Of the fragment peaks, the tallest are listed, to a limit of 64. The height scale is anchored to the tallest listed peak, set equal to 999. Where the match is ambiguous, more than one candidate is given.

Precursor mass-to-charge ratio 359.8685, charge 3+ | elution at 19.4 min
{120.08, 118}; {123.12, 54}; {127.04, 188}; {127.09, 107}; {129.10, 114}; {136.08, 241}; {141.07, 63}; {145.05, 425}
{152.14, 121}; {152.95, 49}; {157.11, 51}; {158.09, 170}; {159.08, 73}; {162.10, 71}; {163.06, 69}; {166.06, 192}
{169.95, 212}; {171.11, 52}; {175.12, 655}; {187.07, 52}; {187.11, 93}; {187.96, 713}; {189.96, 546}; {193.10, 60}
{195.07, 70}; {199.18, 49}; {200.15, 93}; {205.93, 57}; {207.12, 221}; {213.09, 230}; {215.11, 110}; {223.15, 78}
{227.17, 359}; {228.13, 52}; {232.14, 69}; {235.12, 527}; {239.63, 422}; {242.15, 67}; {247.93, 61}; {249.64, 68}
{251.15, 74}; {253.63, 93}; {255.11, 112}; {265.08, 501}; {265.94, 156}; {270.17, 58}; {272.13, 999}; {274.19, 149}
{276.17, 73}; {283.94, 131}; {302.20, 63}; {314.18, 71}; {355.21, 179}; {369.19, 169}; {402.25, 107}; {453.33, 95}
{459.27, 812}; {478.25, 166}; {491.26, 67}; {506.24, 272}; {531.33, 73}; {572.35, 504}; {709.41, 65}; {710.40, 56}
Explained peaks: y1-H2O 157.11, y1-NH3 158.09, y1 175.12, y2-NH3 215.11, int(GAV) 228.13, y2 232.14, int(LGA) 242.15, b4++ 253.63, b2-NH3 255.11, b2 272.13, y3-NH3 314.18, y7++ 355.21, b3 369.19, y4 402.25, y5 459.27, a4 478.25, b4 506.24, y6 572.35, y7 709.41
Possible peptides: {"RDPHLGAVGR": "99%"}
Modified residues: none
Calculated mass: 1076.5839 Da
Matched intensity: 39%
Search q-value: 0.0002
Protein: RRM domain-containing protein (PTSG_00905, F2TXU0)
Location: 224-233
Species: Salpingoeca rosetta
Precursor neutral mass: 1076.584 Da

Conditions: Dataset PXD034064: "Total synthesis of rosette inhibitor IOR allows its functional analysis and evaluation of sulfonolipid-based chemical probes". Proteolysis: trypsin.